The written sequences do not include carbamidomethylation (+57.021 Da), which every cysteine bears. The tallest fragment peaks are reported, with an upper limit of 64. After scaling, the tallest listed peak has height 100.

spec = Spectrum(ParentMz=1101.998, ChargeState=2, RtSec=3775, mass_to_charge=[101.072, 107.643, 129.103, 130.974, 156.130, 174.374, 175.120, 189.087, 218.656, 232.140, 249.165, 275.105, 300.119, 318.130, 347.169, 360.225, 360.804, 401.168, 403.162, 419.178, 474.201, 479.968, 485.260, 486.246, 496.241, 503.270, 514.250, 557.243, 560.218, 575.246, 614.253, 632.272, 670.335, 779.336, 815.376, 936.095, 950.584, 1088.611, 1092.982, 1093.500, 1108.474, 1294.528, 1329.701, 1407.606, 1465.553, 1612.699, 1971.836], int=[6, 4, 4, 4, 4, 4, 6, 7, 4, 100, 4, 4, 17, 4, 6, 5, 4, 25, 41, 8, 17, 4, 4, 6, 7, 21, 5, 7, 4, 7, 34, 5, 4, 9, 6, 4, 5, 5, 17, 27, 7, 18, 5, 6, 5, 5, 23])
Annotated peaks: 175.120 [y1 +R], 232.140 [y2 +G], 347.169 [y3 +D], 503.270 [y4 +R], 275.105 [b2 +(pyro)-QY], 403.162 [b3 +Q], 474.201 [b4 +A], 575.246 [b5 +T], 632.272 [b6 +G], 779.336 [b7 +F], 1971.836 [b16], 485.260 [y4-18], 486.246 [y4-17], 1108.474 [y9-17], 557.243 [b5-18], 614.253 [b6-18], 1092.982 [prec-18^2], 101.072 [imm Q]
Peptide candidates:
  (pyro)-QYQATGFLWEQYSDRDGR - 0.99
Formula: C98H135N27O32
Calculated mass: 2201.9766 Da
Share of listed intensity explained: 60%
Source protein: Mannosyl-oligosaccharide glucosidase (MOGS, Q13724)
Organism: Homo sapiens
Precursor neutral mass: 2201.981 Da

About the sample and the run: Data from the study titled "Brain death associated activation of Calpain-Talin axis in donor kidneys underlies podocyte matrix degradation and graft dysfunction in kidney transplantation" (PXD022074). The sample is from Homo sapiens. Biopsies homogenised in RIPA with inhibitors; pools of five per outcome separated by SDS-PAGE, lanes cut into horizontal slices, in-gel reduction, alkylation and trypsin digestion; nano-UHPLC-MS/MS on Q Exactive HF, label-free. Experimental condition: run type: fraction series; material: kidney cortex biopsy, pooled; fraction: gel slice 08. Digest: trypsin. Data were collected on Q Exactive HF.